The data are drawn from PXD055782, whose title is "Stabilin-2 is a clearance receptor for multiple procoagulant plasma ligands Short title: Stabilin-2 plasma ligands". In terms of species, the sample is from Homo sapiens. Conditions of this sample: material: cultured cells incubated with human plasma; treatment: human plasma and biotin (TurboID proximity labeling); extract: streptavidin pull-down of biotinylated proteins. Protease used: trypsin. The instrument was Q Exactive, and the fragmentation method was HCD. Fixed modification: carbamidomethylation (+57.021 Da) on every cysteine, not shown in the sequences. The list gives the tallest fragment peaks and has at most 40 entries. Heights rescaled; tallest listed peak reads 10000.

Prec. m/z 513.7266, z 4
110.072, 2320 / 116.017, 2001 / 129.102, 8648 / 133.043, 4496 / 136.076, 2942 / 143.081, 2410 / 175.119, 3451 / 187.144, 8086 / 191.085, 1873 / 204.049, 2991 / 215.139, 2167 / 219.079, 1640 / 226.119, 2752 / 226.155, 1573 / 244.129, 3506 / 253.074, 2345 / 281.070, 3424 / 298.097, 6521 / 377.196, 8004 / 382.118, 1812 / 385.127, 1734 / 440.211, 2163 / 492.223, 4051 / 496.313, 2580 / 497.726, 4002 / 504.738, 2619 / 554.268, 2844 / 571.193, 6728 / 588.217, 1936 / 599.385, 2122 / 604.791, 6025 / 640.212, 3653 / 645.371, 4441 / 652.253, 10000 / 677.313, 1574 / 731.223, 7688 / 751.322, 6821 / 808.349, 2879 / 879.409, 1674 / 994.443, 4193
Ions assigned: y1 175.119, y3 377.196, y4 492.223, y5 652.253, y6 751.322, y7 879.409, y7^2+ 440.211, y8 994.443, y8^2+ 497.726, y9^2+ 554.268, y10^2+ 604.791, b2 298.097, b3 385.127, b5 571.193, b6 731.223, a1 133.043, int. IT-CO 187.144, int. IT 215.139, int. DK 244.129, immonium H 110.072
Best hit: CHSGECITLDKVCN[Deamidated]MAR (very high)
Error: +3.9 ppm
Intensity explained: 63%
Protein match: Low-density lipoprotein receptor (LDLR, P01130)
Organism: Homo sapiens
Residues whose order the peaks leave open: C1-H2, G4-E5, M15-A16